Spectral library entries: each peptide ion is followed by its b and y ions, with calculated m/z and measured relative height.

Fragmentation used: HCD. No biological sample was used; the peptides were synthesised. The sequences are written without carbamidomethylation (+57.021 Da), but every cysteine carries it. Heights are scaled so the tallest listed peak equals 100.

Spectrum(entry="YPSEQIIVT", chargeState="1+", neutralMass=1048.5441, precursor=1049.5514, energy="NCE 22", mass_to_charge=[219.134,261.123,332.218,348.155,445.302,477.198,573.361,605.257,702.403,718.341,789.435,831.425,886.488,930.493], h=[1,1,1,1,1,3,3,16,1,59,1,84,2,100], ion=["y2","b2","y3","b3","y4","b4","y5","b5","y6","b6","y7","b7","y8","b8"])

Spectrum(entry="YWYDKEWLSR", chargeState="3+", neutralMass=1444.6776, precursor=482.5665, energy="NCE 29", mass_to_charge=[175.119,262.151,350.150,375.235,409.730,467.243,536.232,548.775,561.314,641.814,690.357,818.452,885.378,933.479,1096.542], h=[10,16,23,26,35,25,7,100,44,47,44,21,2,28,6], ion=["y1","y2","b2","y3","y6++","y7++","b7++","y8++","y4","y9++","y5","y6","b6","y7","y8"])

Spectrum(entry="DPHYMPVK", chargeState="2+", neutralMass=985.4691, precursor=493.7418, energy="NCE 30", mass_to_charge=[147.113,213.087,246.181,322.628,343.234,350.146,371.155,387.702,436.228,474.274,513.209,637.338,644.250,741.302,774.397,840.371], h=[32,3,4,1,22,6,2,100,97,11,4,31,13,2,17,2], ion=["y1","b2","y2","b5++","y3","b3","b6++","y6++","y7++","y4","b4","y5","b5","b6","y6","b7"])

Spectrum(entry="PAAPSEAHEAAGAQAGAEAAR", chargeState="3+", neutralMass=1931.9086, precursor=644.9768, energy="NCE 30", mass_to_charge=[169.097,175.119,240.134,246.156,317.193,323.169,337.187,381.182,445.704,481.222,516.741,545.252,553.262,574.294,580.770,624.299,644.799,655.316,680.318,690.834,708.829,744.347,755.356,761.358,773.390,798.872,844.427,847.398,882.917,890.400,901.449,918.435,972.486,1032.474,1043.523,1160.533,1172.565,1309.624], h=[85,12,71,3,10,3,4,17,31,22,17,14,4,52,10,9,54,12,7,7,3,3,4,6,24,6,10,100,48,5,40,42,26,5,25,6,16,6], ion=["b2","y1","b3","y2","y3","y7++","b4","b8++","b9++","b10++","b11++","b12++","b6","y6","b13++","b7","b14++","y14++","b15++","y15++","b16++","b17++","y16++","b8","y8","y17++","y9","y18++","y19++","b9","y10","y20++","y11","b11","y12","b13","y13","y14"])

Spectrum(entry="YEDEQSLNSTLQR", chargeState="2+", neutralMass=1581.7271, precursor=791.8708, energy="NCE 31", mass_to_charge=[175.119,293.113,303.178,408.140,416.262,517.309,523.783,537.183,604.341,665.241,718.384,752.273,831.468,865.357,918.500,1046.559,1175.601,1290.628,1419.671], h=[17,36,17,32,12,16,1,13,35,7,69,3,36,1,100,45,19,56,6], ion=["y1","b2","y2","b3","y3","y4","y9++","b4","y5","b5","y6","b6","y7","b7","y8","y9","y10","y11","y12"])

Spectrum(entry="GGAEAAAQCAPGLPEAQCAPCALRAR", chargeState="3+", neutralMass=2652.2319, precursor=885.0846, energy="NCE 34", mass_to_charge=[175.119,186.087,246.156,315.130,386.167,422.235,457.204,528.241,537.768,637.316,750.364,883.943,919.462,999.477,1063.506,1099.025,1134.543], h=[38,42,9,20,31,8,24,12,8,26,43,100,33,50,25,38,22], ion=["y1","b3","y2","b4","b5","y7++","b6","b7","y9++","y11++","y13++","y16++","y17++","y18++","y19++","y20++","y21++"])

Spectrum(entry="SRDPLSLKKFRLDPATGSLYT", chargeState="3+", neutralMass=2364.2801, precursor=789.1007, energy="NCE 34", mass_to_charge=[120.066,244.140,283.129,359.167,569.304,656.336,664.893,769.420,778.949,862.994,897.515,913.518,942.029,955.541,985.545,1042.087], h=[6,3,23,37,3,6,3,7,100,9,5,2,10,1,23,20], ion=["y1","b2","y2","b3","b5","b6","b11++","b7","b13++","b15++","b8","b16++","b17++","y17++","b18++","b19++"])

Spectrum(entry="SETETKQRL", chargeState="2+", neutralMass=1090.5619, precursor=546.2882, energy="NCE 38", mass_to_charge=[217.082,318.130,323.206,416.262,438.251,544.357,645.404,774.447,875.495], h=[100,16,26,27,19,31,91,52,93], ion=["b2","b3","y5++","y3","y7++","y4","y5","y6","y7"])

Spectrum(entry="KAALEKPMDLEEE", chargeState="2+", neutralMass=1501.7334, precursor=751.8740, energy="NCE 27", mass_to_charge=[148.060,200.139,271.176,277.103,384.261,406.146,492.763,513.303,519.230,549.305,613.826,641.398,678.347,687.826,738.451,862.350,869.491,984.518,990.445,1097.602,1119.487,1226.645,1232.572,1303.609,1374.646], h=[28,14,13,21,26,8,14,39,7,20,66,47,100,2,3,42,16,19,19,25,14,28,10,19,14], ion=["y1","b2","b3","y2","b4","y3","b9++","b5","y4","b10++","b11++","b6","b12++","y12++","b7","y7","b8","b9","y8","b10","y9","b11","y10","y11","y12"])

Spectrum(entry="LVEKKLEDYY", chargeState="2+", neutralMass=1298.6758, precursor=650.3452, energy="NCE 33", mass_to_charge=[182.081,213.160,342.202,345.145,420.763,460.171,470.297,478.277,544.269,559.808,589.214,593.803,598.392,702.298,711.476,830.393,840.519,955.546,958.488,1087.531,1118.609,1186.599], h=[98,100,15,65,4,3,6,32,20,22,2,39,22,4,22,39,29,34,44,79,14,11], ion=["y1","b2","b3","y2","b7++","y3","b4","b8++","y8++","b9++","y4","y9++","b5","y5","b6","y6","b7","b8","y7","y8","b9","y9"])

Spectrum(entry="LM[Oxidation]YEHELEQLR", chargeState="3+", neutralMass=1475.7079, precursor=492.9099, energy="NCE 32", mass_to_charge=[175.119,261.127,288.203,345.649,410.171,416.262,424.190,462.749,527.270,545.304,553.233,608.801,658.388,682.319,690.292,787.431,819.334,924.490,1053.532], h=[29,9,12,10,11,33,2,100,20,64,5,70,78,78,6,66,6,43,15], ion=["y1","b2","y2","b5++","b6++","y3","b3","y7++","y8++","y4","b4","y9++","y5","y10++","b5","y6","b6","y7","y8"])

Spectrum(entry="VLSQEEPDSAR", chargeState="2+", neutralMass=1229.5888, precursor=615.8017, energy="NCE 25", mass_to_charge=[175.119,213.160,246.156,273.138,300.192,333.188,402.180,428.250,448.215,466.209,509.725,545.268,557.293,566.267,674.310,686.336,803.353,898.415,931.412,985.447,1018.444,1056.484,1131.528], h=[3,60,2,2,12,9,1,6,2,12,68,76,12,20,43,10,58,1,16,1,100,1,4], ion=["y1","b2","y2","y5++","b3","y3","y7++","b4","y4","y8++","y9++","y5","b5","y10++","y6","b6","y7","b8","y8","b9","y9","b10","y10"])

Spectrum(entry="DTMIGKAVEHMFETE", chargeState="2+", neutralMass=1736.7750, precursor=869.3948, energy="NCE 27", mass_to_charge=[148.060,217.082,249.108,348.122,378.151,461.206,518.228,525.219,541.769,607.289,639.295,646.323,656.260,680.823,695.837,717.360,745.344,761.357,793.319,795.868,811.881,816.428,922.361,945.471,1021.430,1082.530,1092.467,1213.570,1220.562,1277.583,1360.639,1390.667], h=[12,15,27,42,8,21,8,12,30,33,8,2,9,34,17,12,100,13,18,51,17,15,14,16,8,19,18,17,6,30,5,6], ion=["y1","b2","y2","b3","y3","b4","b5","y4","b10++","b11++","y11++","b6","y5","b12++","y12++","b7","b13++","y13++","y6","b14++","y14++","b8","y7","b9","y8","b10","y9","b11","y10","y11","b12","y12"])